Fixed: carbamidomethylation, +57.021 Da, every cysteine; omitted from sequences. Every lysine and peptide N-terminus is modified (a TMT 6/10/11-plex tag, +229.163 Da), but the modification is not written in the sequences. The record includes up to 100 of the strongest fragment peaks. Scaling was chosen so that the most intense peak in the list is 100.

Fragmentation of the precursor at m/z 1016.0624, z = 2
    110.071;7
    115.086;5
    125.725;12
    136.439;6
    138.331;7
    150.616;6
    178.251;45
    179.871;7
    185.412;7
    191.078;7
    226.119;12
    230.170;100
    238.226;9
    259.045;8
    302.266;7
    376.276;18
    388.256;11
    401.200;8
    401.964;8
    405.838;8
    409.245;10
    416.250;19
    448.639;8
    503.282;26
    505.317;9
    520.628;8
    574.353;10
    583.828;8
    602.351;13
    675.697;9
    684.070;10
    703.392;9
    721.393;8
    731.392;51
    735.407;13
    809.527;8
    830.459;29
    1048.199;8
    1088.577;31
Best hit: WSVEVIPQQTEEK
Certainty: 99%
Elemental formula: C86[13C]8H149N19[15N]2O28 | Bond coverage: 9 of 12 | Protein: Diacylglycerol kinase alpha (DGKA, P23743) | Position in protein: 500-512
Fragment matches:
376.276,y1
505.317,y2
735.407,y4
1088.577,y7
416.250,b1
503.282,b2
602.351,b3
731.392,b4
830.459,b5
388.256,a1
574.353,a3
230.170,intact tag

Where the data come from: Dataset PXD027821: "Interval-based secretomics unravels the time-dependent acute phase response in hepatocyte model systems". The specimen is from Homo sapiens. Conditions of this sample: material: secretome (cell culture supernatant). Peptides were produced with trypsin as the protease. Run on Q Exactive.